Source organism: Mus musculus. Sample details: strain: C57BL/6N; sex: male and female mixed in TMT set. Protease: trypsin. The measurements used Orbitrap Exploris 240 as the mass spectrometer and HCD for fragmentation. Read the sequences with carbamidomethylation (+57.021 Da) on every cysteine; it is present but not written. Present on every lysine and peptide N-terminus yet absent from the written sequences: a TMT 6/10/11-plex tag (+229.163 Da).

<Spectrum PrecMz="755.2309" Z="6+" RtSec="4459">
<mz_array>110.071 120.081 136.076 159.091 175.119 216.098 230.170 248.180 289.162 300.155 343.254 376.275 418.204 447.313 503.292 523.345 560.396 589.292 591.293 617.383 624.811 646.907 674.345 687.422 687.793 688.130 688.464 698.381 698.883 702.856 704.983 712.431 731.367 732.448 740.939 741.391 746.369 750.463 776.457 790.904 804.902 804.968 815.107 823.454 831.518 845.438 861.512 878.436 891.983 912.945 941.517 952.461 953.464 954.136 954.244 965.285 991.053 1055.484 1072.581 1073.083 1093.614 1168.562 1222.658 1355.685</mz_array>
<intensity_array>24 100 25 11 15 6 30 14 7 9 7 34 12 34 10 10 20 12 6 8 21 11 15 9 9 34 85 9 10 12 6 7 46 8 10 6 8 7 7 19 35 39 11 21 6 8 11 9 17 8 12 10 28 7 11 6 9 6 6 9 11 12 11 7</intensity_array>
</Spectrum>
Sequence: YRQENQEAVGGFFSQIGELYVVHHLWAYKDLQSR 90%
Molecular formula: C202[13C]8H311N53[15N]2O57; Calculated mass: 4525.3337 Da; Share of listed intensity explained: 47%; Bond coverage: 16 of 33; Protein: Protein NipSnap homolog 1 (Nipsnap1, O55125); Position in protein: 210-243; Taxon: Mus musculus; Measured neutral mass: 4525.342 Da; Order not shown by the fragments: Y1-E7, S14-I16, G17-L19, H24-L25, W26-D30, L31-S33
Peak annotations: 175.119 is y1, 503.292 is y4, 698.381 is y9++, 823.454 is y11++, 891.983 is y12++, 941.517 is y13++, 991.053 is y14++, 1072.581 is y15++, 815.107 is y18+++, 589.292 is b7++, 624.811 is b8++, 674.345 is b9++, 702.856 is b10++, 731.367 is b11++, 804.902 is b12++, 878.436 is b13++, 912.945 is b14-H2O++, 216.098 is internal-SQ, 300.155 is internal-EAV, 110.071 is Imm-H, 120.081 is Imm-F, 136.076 is Imm-Y, 159.091 is Imm-W, 230.170 is tag ion, 698.883 is y9++ M+1, 1073.083 is y15++ M+1